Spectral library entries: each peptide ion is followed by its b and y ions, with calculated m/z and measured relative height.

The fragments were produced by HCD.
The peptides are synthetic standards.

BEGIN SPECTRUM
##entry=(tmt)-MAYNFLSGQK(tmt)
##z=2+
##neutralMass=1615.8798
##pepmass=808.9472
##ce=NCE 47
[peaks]
361.211 : 1.00 (b1)
376.276 : 0.33 (y1)
432.248 : 0.72 (b2)
504.334 : 0.05 (y2)
561.356 : 0.11 (y3)
595.311 : 0.28 (b3)
648.388 : 0.13 (y4)
709.354 : 0.44 (b4)
761.472 : 0.04 (y5)
856.422 : 0.09 (b5)
908.540 : 0.02 (y6)
1056.539 : 0.02 (b7)
END SPECTRUM

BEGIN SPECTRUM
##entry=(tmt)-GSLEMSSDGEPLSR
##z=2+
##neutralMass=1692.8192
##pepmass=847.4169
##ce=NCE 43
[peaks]
175.119 : 0.57 (y1)
262.151 : 0.13 (y2)
287.192 : 0.41 (b1)
374.224 : 0.39 (b2)
375.235 : 0.05 (y3)
472.288 : 1.00 (y4)
487.308 : 0.28 (b3)
601.330 : 0.03 (y5)
616.350 : 0.76 (b4)
658.352 : 0.87 (y6)
747.391 : 0.25 (b5)
773.379 : 0.05 (y7)
834.423 : 0.12 (b6)
860.411 : 0.05 (y8)
921.455 : 0.04 (b7)
947.443 : 0.04 (y9)
1036.482 : 0.20 (b8)
1078.483 : 0.08 (y10)
1093.503 : 0.09 (b9)
1222.546 : 0.11 (b10)
1519.715 : 0.04 (b13)
END SPECTRUM

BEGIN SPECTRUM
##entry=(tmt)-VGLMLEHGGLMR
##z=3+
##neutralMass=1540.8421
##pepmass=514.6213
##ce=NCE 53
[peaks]
175.119 : 0.29 (y1)
306.159 : 0.04 (y2)
329.239 : 0.25 (b1)
335.676 : 0.02 (y6^2)
386.260 : 1.00 (b2)
419.243 : 0.02 (y3)
476.265 : 0.04 (y4)
499.344 : 0.84 (b3)
533.286 : 0.29 (y5)
630.385 : 0.31 (b4)
670.345 : 0.05 (y6)
743.469 : 0.03 (b5)
799.388 : 0.01 (y7)
872.511 : 0.03 (b6)
912.472 : 0.01 (y8)
END SPECTRUM

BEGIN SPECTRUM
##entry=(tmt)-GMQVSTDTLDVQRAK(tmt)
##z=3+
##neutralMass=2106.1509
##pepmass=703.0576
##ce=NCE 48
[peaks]
287.192 : 0.51 (b1)
302.211 : 0.03 (y3^2)
366.240 : 0.03 (y4^2)
376.276 : 0.44 (y1)
415.774 : 0.27 (y5^2)
418.232 : 0.54 (b2)
447.313 : 0.43 (y2)
473.288 : 0.13 (y6^2)
546.291 : 1.00 (b3)
580.353 : 0.07 (y8^2)
603.414 : 0.03 (y3)
645.359 : 0.39 (b4)
731.473 : 0.03 (y4)
731.907 : 0.02 (y11^2)
732.391 : 0.13 (b5)
830.541 : 0.13 (y5)
833.439 : 0.02 (b6)
945.568 : 0.03 (y6)
948.466 : 0.16 (b7)
1049.513 : 0.05 (b8)
1159.700 : 0.05 (y8)
1277.625 : 0.03 (b10)
1462.806 : 0.03 (y11)
END SPECTRUM

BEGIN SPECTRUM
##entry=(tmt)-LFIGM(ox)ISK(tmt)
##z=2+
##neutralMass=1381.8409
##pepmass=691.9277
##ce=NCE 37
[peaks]
343.254 : 0.42 (b1)
376.276 : 0.13 (y1)
463.308 : 0.22 (y2)
490.323 : 0.43 (b2)
576.392 : 0.12 (y3)
603.407 : 0.20 (b3)
660.428 : 1.00 (b4)
780.449 : 0.05 (y5)
807.464 : 0.03 (b5)
893.533 : 0.03 (y6)
920.548 : 0.02 (b6)
1040.601 : 0.03 (y7)
END SPECTRUM

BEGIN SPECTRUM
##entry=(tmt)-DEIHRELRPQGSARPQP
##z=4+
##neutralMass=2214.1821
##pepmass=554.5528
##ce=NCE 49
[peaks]
116.071 : 0.38 (y1)
244.129 : 0.07 (y2)
294.166 : 0.05 (b5^3)
337.180 : 0.03 (b6^3)
341.182 : 0.09 (y3)
345.197 : 0.73 (b1)
362.695 : 0.05 (b4^2)
440.746 : 0.14 (b5^2)
459.260 : 0.02 (b9^3)
469.246 : 0.05 (y9^2)
474.240 : 1.00 (b2)
505.267 : 0.20 (b6^2)
547.297 : 0.04 (y10^2)
549.964 : 0.07 (b12^3)
561.809 : 0.07 (b7^2)
568.320 : 0.09 (y5)
573.643 : 0.06 (b13^3)
587.324 : 0.40 (b3)
603.839 : 0.07 (y11^2)
655.352 : 0.06 (y6)
668.360 : 0.08 (y12^2)
688.386 : 0.05 (b9^2)
712.374 : 0.23 (y7)
724.383 : 0.08 (b4)
840.432 : 0.12 (y8)
859.960 : 0.03 (b13^2)
937.485 : 0.19 (y9)
1122.610 : 0.03 (b7)
END SPECTRUM

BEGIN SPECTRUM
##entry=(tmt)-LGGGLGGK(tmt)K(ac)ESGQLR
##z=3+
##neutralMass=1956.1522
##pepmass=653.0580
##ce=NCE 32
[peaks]
175.119 : 0.87 (y1)
288.203 : 0.14 (y2)
343.254 : 0.57 (b1)
400.276 : 0.19 (b2)
473.283 : 0.11 (y4)
514.319 : 0.25 (b4)
549.855 : 0.43 (b8^2)
560.315 : 0.58 (y5)
608.864 : 0.11 (y8^2)
627.403 : 0.23 (b5)
634.908 : 0.47 (b9^2)
665.886 : 0.32 (y10^2)
684.424 : 0.13 (b6)
689.358 : 0.18 (y6)
699.429 : 0.96 (b10^2)
741.446 : 0.10 (b7)
742.945 : 0.18 (b11^2)
771.456 : 0.38 (b12^2)
779.449 : 0.18 (y13^2)
807.960 : 1.00 (y14^2)
835.486 : 0.69 (b13^2)
859.463 : 0.16 (y7)
892.028 : 0.58 (b14^2)
END SPECTRUM

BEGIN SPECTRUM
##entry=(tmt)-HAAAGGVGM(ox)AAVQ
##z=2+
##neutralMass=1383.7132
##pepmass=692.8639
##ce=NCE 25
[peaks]
147.076 : 0.05 (y1)
246.145 : 0.07 (y2)
317.182 : 0.01 (y3)
388.219 : 0.01 (y4)
425.740 : 0.07 (b8^2)
438.266 : 0.01 (b2)
499.258 : 0.32 (b9^2)
509.303 : 0.03 (b3)
534.777 : 0.77 (b10^2)
570.295 : 1.00 (b11^2)
580.340 : 0.03 (b4)
592.276 : 0.01 (y6)
619.829 : 0.29 (b12^2)
637.362 : 0.02 (b5)
694.383 : 0.02 (b6)
793.452 : 0.09 (b7)
850.473 : 0.03 (b8)
997.509 : 0.03 (b9)
1068.546 : 0.03 (b10)
1139.583 : 0.06 (b11)
1238.651 : 0.02 (b12)
END SPECTRUM